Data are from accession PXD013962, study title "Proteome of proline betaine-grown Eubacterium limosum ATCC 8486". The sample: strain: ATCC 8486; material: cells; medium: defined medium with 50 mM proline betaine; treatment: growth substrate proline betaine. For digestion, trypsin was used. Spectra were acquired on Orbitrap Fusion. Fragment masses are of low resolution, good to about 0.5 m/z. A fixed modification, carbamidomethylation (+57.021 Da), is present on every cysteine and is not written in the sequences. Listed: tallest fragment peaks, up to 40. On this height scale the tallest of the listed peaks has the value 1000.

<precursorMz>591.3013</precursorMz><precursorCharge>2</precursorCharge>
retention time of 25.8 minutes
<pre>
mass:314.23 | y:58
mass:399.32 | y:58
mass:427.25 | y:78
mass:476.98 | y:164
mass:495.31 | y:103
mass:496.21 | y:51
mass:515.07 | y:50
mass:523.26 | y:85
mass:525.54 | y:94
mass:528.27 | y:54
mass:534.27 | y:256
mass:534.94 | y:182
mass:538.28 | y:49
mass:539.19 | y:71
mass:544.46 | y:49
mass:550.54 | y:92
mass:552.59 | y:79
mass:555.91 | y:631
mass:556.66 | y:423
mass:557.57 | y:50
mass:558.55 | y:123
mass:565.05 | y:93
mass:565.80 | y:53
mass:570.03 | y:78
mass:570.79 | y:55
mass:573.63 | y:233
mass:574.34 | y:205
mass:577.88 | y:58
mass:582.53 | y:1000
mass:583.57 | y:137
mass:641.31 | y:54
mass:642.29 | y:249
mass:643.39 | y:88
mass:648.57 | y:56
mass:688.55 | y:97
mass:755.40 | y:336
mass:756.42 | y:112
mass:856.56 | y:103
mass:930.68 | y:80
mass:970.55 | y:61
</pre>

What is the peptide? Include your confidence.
{"NPNTLFNAYK": "high"}

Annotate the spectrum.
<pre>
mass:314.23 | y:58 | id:?
mass:399.32 | y:58 | id:a4
mass:427.25 | y:78 | id:b4
mass:476.98 | y:164 | id:y8-18^2
mass:495.31 | y:103 | id:y4
mass:496.21 | y:51 | id:?
mass:515.07 | y:50 | id:?
mass:523.26 | y:85 | id:b5-17
mass:525.54 | y:94 | id:y9-18^2
mass:528.27 | y:54 | id:?
mass:534.27 | y:256 | id:y9^2
mass:534.94 | y:182 | id:?
mass:538.28 | y:49 | id:?
mass:539.19 | y:71 | id:?
mass:544.46 | y:49 | id:?
mass:550.54 | y:92 | id:?
mass:552.59 | y:79 | id:?
mass:555.91 | y:631 | id:?
mass:556.66 | y:423 | id:?
mass:557.57 | y:50 | id:?
mass:558.55 | y:123 | id:?
mass:565.05 | y:93 | id:?
mass:565.80 | y:53 | id:?
mass:570.03 | y:78 | id:?
mass:570.79 | y:55 | id:?
mass:573.63 | y:233 | id:?
mass:574.34 | y:205 | id:?
mass:577.88 | y:58 | id:?
mass:582.53 | y:1000 | id:prec-18^2
mass:583.57 | y:137 | id:?
mass:641.31 | y:54 | id:?
mass:642.29 | y:249 | id:y5
mass:643.39 | y:88 | id:y5+i
mass:648.57 | y:56 | id:?
mass:688.55 | y:97 | id:?
mass:755.40 | y:336 | id:y6
mass:756.42 | y:112 | id:y6+i
mass:856.56 | y:103 | id:y7
mass:930.68 | y:80 | id:?
mass:970.55 | y:61 | id:y8
</pre>